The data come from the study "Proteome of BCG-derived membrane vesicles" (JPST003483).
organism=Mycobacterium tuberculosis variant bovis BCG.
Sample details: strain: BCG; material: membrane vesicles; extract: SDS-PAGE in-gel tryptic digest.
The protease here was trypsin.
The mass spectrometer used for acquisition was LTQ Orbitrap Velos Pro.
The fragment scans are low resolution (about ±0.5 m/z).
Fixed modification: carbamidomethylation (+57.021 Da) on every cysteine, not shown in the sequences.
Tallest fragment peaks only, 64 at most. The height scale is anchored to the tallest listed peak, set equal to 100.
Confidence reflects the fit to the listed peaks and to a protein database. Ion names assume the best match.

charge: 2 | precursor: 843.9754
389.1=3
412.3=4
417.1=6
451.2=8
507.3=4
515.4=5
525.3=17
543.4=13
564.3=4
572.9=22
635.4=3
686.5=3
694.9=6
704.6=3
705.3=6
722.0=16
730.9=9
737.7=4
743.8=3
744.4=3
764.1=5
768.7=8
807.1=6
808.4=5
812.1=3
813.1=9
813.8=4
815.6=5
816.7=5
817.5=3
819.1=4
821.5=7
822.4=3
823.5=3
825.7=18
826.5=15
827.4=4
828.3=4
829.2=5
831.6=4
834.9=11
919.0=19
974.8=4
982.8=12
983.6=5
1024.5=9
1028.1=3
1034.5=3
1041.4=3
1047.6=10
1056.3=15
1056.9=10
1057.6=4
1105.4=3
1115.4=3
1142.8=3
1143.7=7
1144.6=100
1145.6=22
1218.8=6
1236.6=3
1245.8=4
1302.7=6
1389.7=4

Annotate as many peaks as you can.
y3 451.2 | y4 564.3 | y5 635.4 | y9 1047.6 | y10 1144.6 | y10++ 572.9 | y11 1245.8 | y12 1302.7 | y13 1389.7 | y14++ 730.9 | b6 543.4 | b13 1236.6 | y14-H2O++ 722.0 | b6-H2O 525.3 | b11-H2O 1034.5 | b13-H2O 1218.8 | a11 1024.5 | p-H2O++ 834.9 | y10 iso1 1145.6

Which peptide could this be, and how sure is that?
{"LIASGTPPSEVAILYR": 0.99}

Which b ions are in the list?
b6 and b13.

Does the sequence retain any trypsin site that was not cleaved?
None were missed.

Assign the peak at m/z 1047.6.
What appears at m/z 1047.6 is y9, namely the last 9 residues (PSEVAILYR), charge 1+.

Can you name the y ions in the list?
y3, y4, y5, y9, y10, y11, y12, y13 and y14.